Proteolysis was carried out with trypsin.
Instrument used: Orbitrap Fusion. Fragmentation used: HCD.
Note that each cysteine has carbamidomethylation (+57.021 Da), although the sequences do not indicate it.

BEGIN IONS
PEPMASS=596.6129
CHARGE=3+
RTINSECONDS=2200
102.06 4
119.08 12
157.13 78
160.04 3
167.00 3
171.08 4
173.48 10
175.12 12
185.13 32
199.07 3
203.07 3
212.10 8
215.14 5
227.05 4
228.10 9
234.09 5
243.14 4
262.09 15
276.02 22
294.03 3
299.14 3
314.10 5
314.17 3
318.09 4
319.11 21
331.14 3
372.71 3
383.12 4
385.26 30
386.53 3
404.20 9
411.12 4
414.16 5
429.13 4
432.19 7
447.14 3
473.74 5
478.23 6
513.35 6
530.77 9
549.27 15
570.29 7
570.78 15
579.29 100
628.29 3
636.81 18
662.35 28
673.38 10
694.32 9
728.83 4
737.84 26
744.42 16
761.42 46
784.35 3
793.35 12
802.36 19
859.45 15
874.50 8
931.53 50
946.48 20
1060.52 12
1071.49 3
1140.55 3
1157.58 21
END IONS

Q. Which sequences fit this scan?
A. ALESDDPNSDACKPIR
Match confidence: near certain
Other contenders: none in contention

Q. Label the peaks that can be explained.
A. 102.06 is imm. E | 157.13 is a2 | 175.12 is y1 | 185.13 is b2 | 203.07 is internal-SD | 212.10 is internal-PN | 215.14 is internal-LE-CO | 243.14 is internal-LE | 299.14 is internal-PNS | 314.17 is b3 | 318.09 is internal-SDD | 372.71 is y6++ | 385.26 is y3 | 414.16 is internal-DPNS | 447.14 is internal-ESDD | 473.74 is y8++ | 513.35 is y4 | 530.77 is y9++ | 570.29 is y10-H2O++ | 570.78 is y10-NH3++ | 579.29 is y10++ | 628.29 is y11-NH3++ | 636.81 is y11++ | 673.38 is y5 | 694.32 is y12++ | 728.83 is y13-H2O++ | 737.84 is y13++ | 744.42 is y6 | 793.35 is y14-H2O++ | 802.36 is y14++ | 859.45 is y7 | 946.48 is y8 | 1060.52 is y9 | 1140.55 is y10-NH3 | 1157.58 is y10
Further peaks fit a co-eluting peptide: TCGIVLATSDR (2+, m/z 596.80): 262.09 is b2 | 319.11 is b3 | 432.19 is b4 | 478.23 is y4 | 549.27 is y5 | 662.35 is y6 | 761.42 is y7 | 874.50 is y8 | 931.53 is y9